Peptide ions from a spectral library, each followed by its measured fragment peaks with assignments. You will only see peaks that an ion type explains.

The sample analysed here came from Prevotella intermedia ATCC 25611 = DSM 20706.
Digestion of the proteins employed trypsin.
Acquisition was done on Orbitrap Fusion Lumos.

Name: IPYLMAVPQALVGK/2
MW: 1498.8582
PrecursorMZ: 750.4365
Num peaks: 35
129.102 9 y1-H2O
130.086 4 y1-NH3
136.076 26 immonium Y
147.113 6 y1
183.149 15 a2
204.134 17 y2
211.144 27 b2
226.118 11 internal PQ
233.128 25 internal PY-CO
249.160 5 internal YL-CO
261.124 39 internal PY
277.155 5 internal YL
297.156 10 internal PQA
303.203 11 y3
374.208 62 b3
396.225 4 internal AVPQ
410.241 17 internal PQAL
416.287 7 y4
459.297 11 a4
487.291 10 b4
487.326 6 y5
505.248 18 internal PYLM
509.309 20 internal PQALV
576.284 23 internal PYLMA
675.356 21 internal PYLMAV
689.369 12 b6
693.894 10 y13++
712.436 100 y7
788.438 22 b7
811.505 21 y8
882.541 29 y9
1013.581 42 y10
1084.594 5 b10
1126.665 29 y11
1289.726 20 y12
Confidence: very high, 99%